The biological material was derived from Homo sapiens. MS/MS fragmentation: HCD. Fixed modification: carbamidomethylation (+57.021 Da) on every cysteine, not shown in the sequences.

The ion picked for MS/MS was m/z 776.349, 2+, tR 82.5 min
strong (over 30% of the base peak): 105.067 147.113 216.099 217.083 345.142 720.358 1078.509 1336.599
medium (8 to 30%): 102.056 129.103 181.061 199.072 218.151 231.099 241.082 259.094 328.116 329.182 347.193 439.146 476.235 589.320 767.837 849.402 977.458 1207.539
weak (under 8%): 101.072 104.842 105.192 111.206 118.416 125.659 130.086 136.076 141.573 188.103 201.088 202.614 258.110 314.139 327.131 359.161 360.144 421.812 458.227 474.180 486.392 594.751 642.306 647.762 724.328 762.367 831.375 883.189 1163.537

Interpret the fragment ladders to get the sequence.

The precursor at m/z 776.349, charge 2+, has a neutral mass of 1550.683 Da.

Stepping through the y ions from the C-terminus, beginning from water plus a proton (19.018):
y1 147.113: +128.095 = K
y2 218.151: +71.038 = A
y3 347.193: +129.042 = E
y4 476.235: +129.042 = E
y5 589.320: +113.085 = L/I
y6 720.358: +131.038 = M
y7 849.402: +129.044 = E
y8 977.458: +128.056 = Q
y9 1078.509: +101.051 = T
y10 1207.539: +129.030 = E
y11 1336.599: +129.060 = E
Subtract the last y ion from the whole peptide (MH+): 215.09 = maybe N + T, or Q + S; order not shown

b ladder as read from the N-terminus, with a proton (1.007) as the base:
b2 216.099: +215.092 = maybe N + T, or Q + S; order not shown
b3 345.142: +129.043 = E
b4 474.180: +129.038 = E

These steps get as far as <215.092>EETQEMLEEAK, leaving the gaps open. L stands for leucine or isoleucine, which have the same mass.

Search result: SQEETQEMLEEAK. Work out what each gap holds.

SQ weighs 215.091, for the gap of 215.092.
Calculated mass 1550.677 Da; observed 1550.683 Da.

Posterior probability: 99%
Interpreted peaks:
147.113  y1
218.151  y2
347.193  y3
476.235  y4
589.320  y5
720.358  y6
849.402  y7
977.458  y8
1078.509  y9
1207.539  y10
1336.599  y11
216.099  b2
345.142  b3
474.180  b4
129.103  y1-H2O
130.086  y1-NH3
329.182  y3-H2O
458.227  y4-H2O
724.328  y12-NH3^2
199.072  b2-NH3
327.131  b3-H2O
328.116  b3-NH3
188.103  a2
767.837  precursor-NH3^2
201.088  int EA
231.099  int ET
241.082  int EE-H2O
258.110  int QE
259.094  int EE
101.072  imm Q
102.056  imm E